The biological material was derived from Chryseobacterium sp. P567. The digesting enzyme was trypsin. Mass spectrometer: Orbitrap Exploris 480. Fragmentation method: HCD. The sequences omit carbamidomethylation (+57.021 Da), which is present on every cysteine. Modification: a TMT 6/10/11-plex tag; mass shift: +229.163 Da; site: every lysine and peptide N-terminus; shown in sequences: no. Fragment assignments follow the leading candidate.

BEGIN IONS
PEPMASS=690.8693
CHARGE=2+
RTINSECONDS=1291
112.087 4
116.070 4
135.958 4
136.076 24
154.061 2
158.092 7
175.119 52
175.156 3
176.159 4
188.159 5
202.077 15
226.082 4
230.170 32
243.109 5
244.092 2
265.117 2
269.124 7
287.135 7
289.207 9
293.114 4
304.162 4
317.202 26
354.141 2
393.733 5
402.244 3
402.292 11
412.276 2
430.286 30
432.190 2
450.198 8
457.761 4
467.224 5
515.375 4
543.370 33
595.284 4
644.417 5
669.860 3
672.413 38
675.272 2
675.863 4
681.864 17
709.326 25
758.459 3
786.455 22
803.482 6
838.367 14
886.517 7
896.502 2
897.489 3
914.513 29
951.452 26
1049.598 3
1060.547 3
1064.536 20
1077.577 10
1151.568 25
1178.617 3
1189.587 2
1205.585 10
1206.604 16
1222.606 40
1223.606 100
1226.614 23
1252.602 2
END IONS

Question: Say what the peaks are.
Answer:
immonium R-NH3: 112.09
immonium Y: 136.08
y1-NH3: 158.09
y1: 175.12
internal-EN-H2O: 226.08
intact tag: 230.17
internal-NQ: 243.11
internal-EN: 244.09
internal-YE-CO: 265.12
y2-NH3: 287.14
a1: 289.21
internal-YE: 293.11
y2: 304.16
b1: 317.20
a2: 402.29
b2-H2O: 412.28
b2: 430.29
y3-NH3: 450.20
y3: 467.22
a3: 515.38
b3: 543.37
y4: 595.28
a4: 644.42
b4: 672.41
parent-H2O²⁺: 681.86
y5: 709.33
a5: 758.46
b5: 786.46
y6: 838.37
a6: 886.52
b6-H2O: 896.50
b6-NH3: 897.49
b6: 914.51
y7: 951.45
b7-NH3: 1060.55
y8: 1064.54
b7: 1077.58
b8-NH3: 1189.59

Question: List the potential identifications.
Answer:
1. SIIENQYER 0.99